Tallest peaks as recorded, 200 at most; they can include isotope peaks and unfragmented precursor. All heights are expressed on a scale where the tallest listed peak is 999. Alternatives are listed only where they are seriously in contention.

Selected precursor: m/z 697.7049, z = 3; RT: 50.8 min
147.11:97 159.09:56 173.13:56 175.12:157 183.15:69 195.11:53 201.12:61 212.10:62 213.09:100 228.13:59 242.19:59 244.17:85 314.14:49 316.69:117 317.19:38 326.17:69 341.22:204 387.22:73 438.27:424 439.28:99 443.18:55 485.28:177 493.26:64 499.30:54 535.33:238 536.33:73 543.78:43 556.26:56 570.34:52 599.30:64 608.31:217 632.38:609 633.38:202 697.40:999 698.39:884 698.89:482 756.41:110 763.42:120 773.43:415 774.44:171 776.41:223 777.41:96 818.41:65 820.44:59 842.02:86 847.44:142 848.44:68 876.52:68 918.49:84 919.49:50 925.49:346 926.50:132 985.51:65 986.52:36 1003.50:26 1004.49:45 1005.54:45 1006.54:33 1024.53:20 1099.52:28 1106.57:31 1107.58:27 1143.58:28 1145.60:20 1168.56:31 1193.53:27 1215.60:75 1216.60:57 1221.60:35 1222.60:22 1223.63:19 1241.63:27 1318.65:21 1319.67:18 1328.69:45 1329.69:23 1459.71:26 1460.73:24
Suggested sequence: RKYPLDPDTELMPPPPPK [99%]
Calculated mass: 2090.0870 Da
Precursor error: +2.8 ppm
Bonds covered: 12 of 17
Protein match: mRNA-capping enzyme (Rngtt, O55236)
Location: 574-591
Precursor neutral mass: 2090.093 Da
Interpreted peaks: y6 (632.38), y4 (438.27), b6 (773.43), y5 (535.33), b10^2 (608.31), y3 (341.22), y6 isotope (633.38), b6 isotope (774.44), y7 (763.42), y6^2 (316.69), b6-NH3 (756.41), int DP (213.09), y4 isotope (439.28), y1 (147.11), y2 (244.17), b10 (1215.60), y5 isotope (536.33), b6^2 (387.22), int PLD (326.17), b14-H2O^2 (818.41), b8 (985.51), b10-H2O^2 (599.30), b8^2 (493.26), b10 isotope (1216.60), int PDTEL (556.26), int PDTE (443.18), int PP (195.11), int PDT (314.14), y9 (1005.54), b11 (1328.69), b9^2 (543.78), y6^2 isotope (317.19), b8 isotope (986.52), y11 (1221.60), y9 isotope (1006.54), b12 (1459.71), b11 isotope (1329.69), y11 isotope (1222.60)

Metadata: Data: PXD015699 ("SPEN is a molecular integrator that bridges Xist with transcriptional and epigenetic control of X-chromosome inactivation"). The sample is from Mus musculus. Sample conditions: material: nuclear extract; extract: GFP-trap immunoprecipitate. The digest was prepared with trypsin. Instrument used: Q Exactive HF-X. Fragmentation used: HCD.